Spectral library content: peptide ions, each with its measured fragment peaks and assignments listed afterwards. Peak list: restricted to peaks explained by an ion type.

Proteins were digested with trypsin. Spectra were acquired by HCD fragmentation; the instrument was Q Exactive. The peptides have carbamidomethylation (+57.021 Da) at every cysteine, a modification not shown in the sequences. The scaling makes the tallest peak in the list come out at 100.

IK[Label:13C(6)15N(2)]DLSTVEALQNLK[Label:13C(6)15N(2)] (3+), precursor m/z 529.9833
- 101.07=37 Q immonium
- 102.06=53 E immonium
- 137.12=100 y1-H2O
- 155.13=67 y1
- 268.21=11 y2
- 365.23=19 b3
- 382.25=23 y3
- 493.29=19 y4-NH3
- 510.31=25 y4
- 623.40=30 y5
- 666.39=18 b6
- 694.43=26 y6
- 823.48=42 y7
Confidence in the match: 99%

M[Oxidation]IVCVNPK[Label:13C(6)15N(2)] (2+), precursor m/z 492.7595
- 137.12=32 y1-H2O
- 155.13=20 y1
- 233.13=100 a2
- 252.18=61 y2
- 261.13=16 b2
- 360.20=12 b3
- 366.22=25 y3
- 374.15=12 int. CVN
- 460.76=14 precursor-CH4SO²⁺
- 465.29=12 y4
- 625.32=38 y5
- 724.39=53 y6
Confidence in the match: 99%

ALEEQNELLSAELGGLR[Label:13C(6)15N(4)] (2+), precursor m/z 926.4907
- 157.13=66 a2
- 185.13=90 b2
- 243.13=15 int. LE
- 258.11=17 int. EQ
- 259.09=16 int. EE
- 314.17=17 b3
- 412.25=42 y4
- 525.34=44 y5
- 654.38=46 y6
- 725.41=24 y7
- 812.45=100 y8
- 1038.61=54 y10
- 1167.67=22 y11
- 1281.68=42 y12
Confidence in the match: 99%